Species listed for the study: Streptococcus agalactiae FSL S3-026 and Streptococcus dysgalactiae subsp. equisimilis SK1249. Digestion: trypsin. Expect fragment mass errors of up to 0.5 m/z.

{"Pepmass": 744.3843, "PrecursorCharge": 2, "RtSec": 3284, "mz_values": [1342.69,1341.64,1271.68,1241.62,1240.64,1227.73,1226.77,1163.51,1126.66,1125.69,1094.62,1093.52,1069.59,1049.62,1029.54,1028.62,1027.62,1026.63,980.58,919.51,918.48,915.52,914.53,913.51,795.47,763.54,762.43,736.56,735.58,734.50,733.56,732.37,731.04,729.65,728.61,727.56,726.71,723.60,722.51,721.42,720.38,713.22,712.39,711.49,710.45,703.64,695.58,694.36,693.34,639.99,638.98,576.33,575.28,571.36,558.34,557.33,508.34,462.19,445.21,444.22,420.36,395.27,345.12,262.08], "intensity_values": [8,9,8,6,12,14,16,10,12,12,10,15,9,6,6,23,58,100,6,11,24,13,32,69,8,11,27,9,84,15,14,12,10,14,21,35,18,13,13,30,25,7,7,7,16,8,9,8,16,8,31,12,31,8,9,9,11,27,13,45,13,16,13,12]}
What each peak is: {"y3": 395.27, "y4": 508.34, "y6": 693.34, "y8": 913.51, "y9": 1026.63, "y10": 1125.69, "y11": 1226.77, "b2": 262.08, "b4": 462.19, "b5": 575.28, "b7": 795.47, "b9": 980.58, "b10": 1093.52, "b11": 1240.64, "b12": 1341.64, "y7-H2O": 732.37, "b3-H2O": 345.12, "b4-H2O": 444.22, "b5-H2O": 557.33, "b6-H2O": 720.38, "b6-NH3": 721.42, "p-H2O²⁺": 735.58, "b5 isotope": 576.33, "y6 isotope": 694.36, "b6-NH3 isotope": 722.51, "y8 isotope": 914.53, "y9 isotope": 1027.62, "b10 isotope": 1094.62, "y11 isotope": 1227.73, "b11 isotope": 1241.62, "b12 isotope": 1342.69}
Shortlist:
  NM[Oxidation]TVIYGGQIFTK [99%]
Modified residues: oxidation on M2
Formula: C67H106N16O20S
Monoisotopic mass: 1486.7490 Da
Error: +3.4 ppm
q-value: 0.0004
Precursor neutral mass: 1486.754 Da